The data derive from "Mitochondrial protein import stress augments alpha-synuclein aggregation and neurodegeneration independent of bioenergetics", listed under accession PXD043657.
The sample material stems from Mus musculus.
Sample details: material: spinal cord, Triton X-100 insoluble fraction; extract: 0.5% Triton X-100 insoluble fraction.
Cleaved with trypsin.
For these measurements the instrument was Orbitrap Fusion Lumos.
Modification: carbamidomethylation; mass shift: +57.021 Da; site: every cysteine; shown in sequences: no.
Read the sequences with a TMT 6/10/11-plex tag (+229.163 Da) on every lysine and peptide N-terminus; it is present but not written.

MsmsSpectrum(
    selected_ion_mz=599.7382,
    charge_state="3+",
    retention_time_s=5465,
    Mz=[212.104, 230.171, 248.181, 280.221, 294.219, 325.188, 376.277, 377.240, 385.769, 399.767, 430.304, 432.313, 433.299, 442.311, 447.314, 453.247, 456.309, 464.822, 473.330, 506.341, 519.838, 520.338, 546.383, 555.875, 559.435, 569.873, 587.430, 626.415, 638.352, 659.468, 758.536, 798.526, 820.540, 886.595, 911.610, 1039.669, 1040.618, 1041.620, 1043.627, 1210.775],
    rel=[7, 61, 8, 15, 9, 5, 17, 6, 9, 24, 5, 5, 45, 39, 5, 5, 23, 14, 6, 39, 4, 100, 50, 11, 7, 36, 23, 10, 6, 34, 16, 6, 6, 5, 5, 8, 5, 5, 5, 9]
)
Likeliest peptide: KPNLQVILGK
How sure: 0.99
Mods: only the fixed ones | Formula: C75[13C]12H152N17[15N]3O19 | Precursor mass error: +4.0 ppm | Precursor neutral mass: 1796.193 Da | Order not shown by the fragments: P2-N3
Fragment ions:
212.104,int PN
230.171,intact tag
294.219,b1^2
325.188,int PNL
376.277,y1
399.767,b3^2
433.299,y2
453.247,int PNLQ
456.309,b4^2
520.338,b5^2
546.383,y3
559.435,a1
569.873,b6^2
587.430,b1
626.415,b7^2
659.468,y4
758.536,y5
798.526,b3
886.595,y6
911.610,b4
1039.669,b5
1210.775,y9